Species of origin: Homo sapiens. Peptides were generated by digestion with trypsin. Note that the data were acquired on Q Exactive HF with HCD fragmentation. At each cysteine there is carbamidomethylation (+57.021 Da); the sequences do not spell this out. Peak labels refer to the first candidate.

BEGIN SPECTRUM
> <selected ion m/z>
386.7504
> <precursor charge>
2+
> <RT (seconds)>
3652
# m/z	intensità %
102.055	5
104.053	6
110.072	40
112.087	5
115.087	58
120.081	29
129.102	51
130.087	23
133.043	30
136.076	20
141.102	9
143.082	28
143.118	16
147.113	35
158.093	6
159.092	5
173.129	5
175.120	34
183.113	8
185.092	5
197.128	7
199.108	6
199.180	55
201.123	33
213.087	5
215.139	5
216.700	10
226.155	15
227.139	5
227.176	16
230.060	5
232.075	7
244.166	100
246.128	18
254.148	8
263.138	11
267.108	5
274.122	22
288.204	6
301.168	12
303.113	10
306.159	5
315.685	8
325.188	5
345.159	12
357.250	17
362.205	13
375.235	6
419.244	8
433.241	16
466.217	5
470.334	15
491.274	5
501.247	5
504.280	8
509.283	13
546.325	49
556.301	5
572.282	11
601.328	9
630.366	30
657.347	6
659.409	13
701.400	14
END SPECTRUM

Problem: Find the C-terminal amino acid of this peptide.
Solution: K (lysine).

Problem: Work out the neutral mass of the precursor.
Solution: It is 771.486 Da, since (m/z − 1.00728) × 2 gives that value.

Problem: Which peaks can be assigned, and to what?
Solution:
mz,ion
147.113,y1
362.205,y4
433.241,y5
546.325,y6
659.409,y7
227.176,b2
129.102,y1-18
130.087,y1-17
201.123,y2-17
199.180,a2

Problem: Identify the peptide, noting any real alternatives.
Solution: LLLASGAK (high, 95%)
Looks chimeric with: AACLLPK [z=2] - b2 143.082, y2 244.166, b3 303.113, y3 357.250, y4 470.334, y5 630.366, y6 701.400